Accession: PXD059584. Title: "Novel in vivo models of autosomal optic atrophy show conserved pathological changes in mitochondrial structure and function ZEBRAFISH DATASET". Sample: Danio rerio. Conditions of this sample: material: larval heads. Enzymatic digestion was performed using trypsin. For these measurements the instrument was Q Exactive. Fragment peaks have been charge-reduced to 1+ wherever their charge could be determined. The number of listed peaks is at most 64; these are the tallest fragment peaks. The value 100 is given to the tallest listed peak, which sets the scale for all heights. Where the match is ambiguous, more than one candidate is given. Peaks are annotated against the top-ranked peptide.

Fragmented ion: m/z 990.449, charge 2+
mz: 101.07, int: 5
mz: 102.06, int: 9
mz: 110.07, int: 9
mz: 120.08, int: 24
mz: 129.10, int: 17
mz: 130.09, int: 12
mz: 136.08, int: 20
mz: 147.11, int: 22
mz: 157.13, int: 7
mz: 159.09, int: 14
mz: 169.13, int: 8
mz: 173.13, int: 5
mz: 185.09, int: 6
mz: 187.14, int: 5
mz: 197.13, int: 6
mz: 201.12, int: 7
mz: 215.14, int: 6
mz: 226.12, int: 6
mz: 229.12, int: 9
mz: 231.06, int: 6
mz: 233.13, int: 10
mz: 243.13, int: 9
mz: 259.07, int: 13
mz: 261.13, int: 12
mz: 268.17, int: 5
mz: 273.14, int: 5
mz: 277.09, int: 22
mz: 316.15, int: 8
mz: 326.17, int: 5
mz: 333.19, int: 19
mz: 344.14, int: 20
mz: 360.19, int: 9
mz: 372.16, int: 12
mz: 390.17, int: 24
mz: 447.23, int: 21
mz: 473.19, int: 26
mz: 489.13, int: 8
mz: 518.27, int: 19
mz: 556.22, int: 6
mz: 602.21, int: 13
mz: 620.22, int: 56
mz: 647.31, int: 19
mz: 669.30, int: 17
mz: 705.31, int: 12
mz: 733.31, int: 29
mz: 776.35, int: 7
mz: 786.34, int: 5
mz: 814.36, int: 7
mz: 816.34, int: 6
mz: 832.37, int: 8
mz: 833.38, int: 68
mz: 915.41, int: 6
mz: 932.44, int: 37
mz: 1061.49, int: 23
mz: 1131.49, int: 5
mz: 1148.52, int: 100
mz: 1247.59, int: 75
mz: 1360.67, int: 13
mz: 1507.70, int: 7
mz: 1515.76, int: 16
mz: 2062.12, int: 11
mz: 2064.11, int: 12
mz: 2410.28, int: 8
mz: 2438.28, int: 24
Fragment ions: 147.11 [y1]; 333.19 [y2]; 447.23 [y3]; 518.27 [y4]; 647.31 [y5]; 833.38 [y7]; 932.44 [y8]; 1061.49 [y9]; 1148.52 [y10]; 1247.59 [y11]; 1360.67 [y12]; 1507.70 [y13]; 231.06 [b2]; 344.14 [b3]; 473.19 [b4]; 620.22 [b5]; 733.31 [b6]; 832.37 [b7]; 129.10 [y1-H2O]; 130.09 [y1-NH3]; 816.34 [y7-NH3]; 1131.49 [y10-NH3]; 556.22 [b5-CH4SO]; 602.21 [b5-H2O]; 669.30 [b6-CH4SO]; 814.36 [b7-H2O]; 316.15 [a3]; 705.31 [a6]; 201.12 [int. DI-CO]; 215.14 [int. IE-CO]; 229.12 [int. DI]; 233.13 [int. M[Oxidation]I-CO]; 243.13 [int. IE]; 259.07 [int. EM[Oxidation]-H2O]; 261.13 [int. M[Oxidation]I]; 277.09 [int. EM[Oxidation]]; 360.19 [int. M[Oxidation]IV]; 372.16 [int. IEM[Oxidation]-H2O]; 390.17 [int. IEM[Oxidation]]; 102.06 [E immonium]; 159.09 [W immonium]
Top hit: DDIEM[Oxidation]IVSEVGEEANWK (confidence 99%)
Modifications: oxidation on M5 | Theoretical neutral mass: 1978.8830 Da | Intensity explained: 80% | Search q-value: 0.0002 | Organism: Danio rerio | Order not shown by the fragments: G11-E12